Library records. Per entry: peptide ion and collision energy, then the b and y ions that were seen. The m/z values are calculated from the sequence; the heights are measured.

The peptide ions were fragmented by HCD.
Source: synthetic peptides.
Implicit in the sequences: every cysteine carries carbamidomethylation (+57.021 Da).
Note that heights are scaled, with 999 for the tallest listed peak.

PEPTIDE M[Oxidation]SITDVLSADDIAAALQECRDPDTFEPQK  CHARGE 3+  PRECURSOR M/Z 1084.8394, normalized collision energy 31
(1975.918,25) "y17"
(1904.881,41) "y16"
(1833.844,70) "y15"
(1762.807,36) "y14"
(1521.664,37) "y12"
(1453.180,90) "y26++"
(1402.656,66) "y25++"
(1392.621,51) "y11"
(1345.142,61) "y24++"
(1295.608,254) "y23++"
(1239.066,301) "y22++"
(1232.591,25) "y10"
(1195.550,122) "y21++"
(1160.031,75) "y20++"
(1102.518,61) "y19++"
(1045.005,105) "y18++"
(988.463,80) "y17++"
(961.463,333) "y8"
(952.944,33) "y16++"
(917.425,34) "y15++"
(864.410,46) "y7"
(776.386,33) "b7"
(749.383,171) "y6"
(663.302,70) "b6"
(648.335,45) "y5"
(564.233,120) "b5"
(501.267,84) "y4"
(449.206,65) "b4"
(372.224,999) "y3"
(348.159,590) "b3"
(275.171,41) "y2"
(235.075,455) "b2"
(147.113,39) "y1"

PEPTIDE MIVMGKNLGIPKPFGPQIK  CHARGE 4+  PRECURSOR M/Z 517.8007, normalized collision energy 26
(1011.599,46) "y9"
(797.477,89) "y15++"
(786.451,115) "y7"
(704.919,43) "y13++"
(660.357,26) "b6"
(646.385,229) "y18+++"
(608.690,999) "y17+++"
(591.356,107) "y11++"
(575.668,262) "y16+++"
(562.845,19) "y10++"
(531.987,88) "y15+++"
(506.303,128) "y9++"
(470.282,15) "y13+++"
(393.729,62) "y7++"
(344.200,39) "b3"
(245.132,133) "b2"
(147.113,49) "y1"

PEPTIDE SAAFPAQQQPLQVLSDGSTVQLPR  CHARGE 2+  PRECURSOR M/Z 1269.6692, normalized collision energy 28
(1866.008,121) "y17"
(1737.949,156) "y16"
(1609.891,999) "y15"
(1479.795,59) "b14"
(1399.754,172) "y13"
(1366.711,96) "b13"
(1271.695,250) "y12"
(1267.643,47) "b12"
(1190.635,64) "y22++"
(1172.627,520) "y11"
(1155.116,218) "y21++"
(1139.584,50) "b11"
(1081.582,979) "y20++"
(1059.543,451) "y10"
(997.537,74) "y18++"
(972.511,136) "y9"
(929.448,485) "b9"
(857.484,399) "y8"
(801.389,200) "b8"
(800.462,56) "y7"
(713.430,120) "y6"
(673.330,166) "b7"
(612.383,96) "y5"
(545.272,64) "b6"
(513.314,313) "y4"
(474.235,50) "b5"
(385.256,274) "y3"
(377.182,118) "b4"
(272.172,664) "y2"
(230.114,325) "b3"
(175.119,66) "y1"
(159.076,52) "b2"

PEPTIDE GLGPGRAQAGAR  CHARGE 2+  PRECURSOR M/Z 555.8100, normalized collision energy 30
(936.501,874) "b11"
(808.442,145) "b9"
(573.310,546) "y6"
(470.757,216) "y10++"
(442.246,109) "y9++"
(303.178,116) "y3"
(228.134,675) "b3"
(175.119,999) "y1"
(171.113,395) "b2"

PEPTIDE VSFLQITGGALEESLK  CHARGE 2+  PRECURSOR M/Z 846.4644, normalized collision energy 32
(1592.853,7) "y15"
(1505.821,14) "y14"
(1358.753,81) "y13"
(1245.668,270) "y12"
(1117.610,579) "y11"
(1087.615,4) "b11"
(1004.526,999) "y10"
(974.531,9) "b10"
(903.493,525) "b9"
(903.478,525) "y9"
(846.472,172) "b8"
(846.457,172) "y8"
(789.451,68) "b7"
(789.435,68) "y7"
(718.398,101) "y6"
(688.403,51) "b6"
(623.338,12) "y12++"
(605.314,129) "y5"
(575.319,113) "b5"
(502.767,9) "y10++"
(476.271,204) "y4"
(447.260,153) "b4"
(347.229,105) "y3"
(334.176,276) "b3"
(260.197,30) "y2"
(187.108,48) "b2"
(147.113,41) "y1"

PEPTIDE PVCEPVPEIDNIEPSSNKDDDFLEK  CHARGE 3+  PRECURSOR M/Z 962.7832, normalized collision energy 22
(1523.686,56) "y13"
(1492.699,75) "b13"
(1394.643,194) "y12"
(1345.610,387) "y23++"
(1265.595,172) "y22++"
(1250.572,53) "b11"
(1249.555,37) "b22++"
(1201.074,999) "y21++"
(1152.547,50) "y20++"
(1136.529,64) "b10"
(1118.507,24) "b20++"
(1103.013,612) "y19++"
(1060.994,26) "b19++"
(1021.502,47) "b9"
(1009.484,27) "y8"
(989.966,41) "y17++"
(933.424,46) "y16++"
(908.418,37) "b8"
(881.389,20) "y7"
(875.910,119) "y15++"
(766.362,40) "y6"
(762.347,91) "y13++"
(697.825,327) "y12++"
(682.323,554) "b6"
(651.335,66) "y5"
(583.254,36) "b5"
(536.308,124) "y4"
(486.202,907) "b4"
(389.239,22) "y3"
(357.159,313) "b3"
(276.155,57) "y2"
(197.128,400) "b2"
(147.113,80) "y1"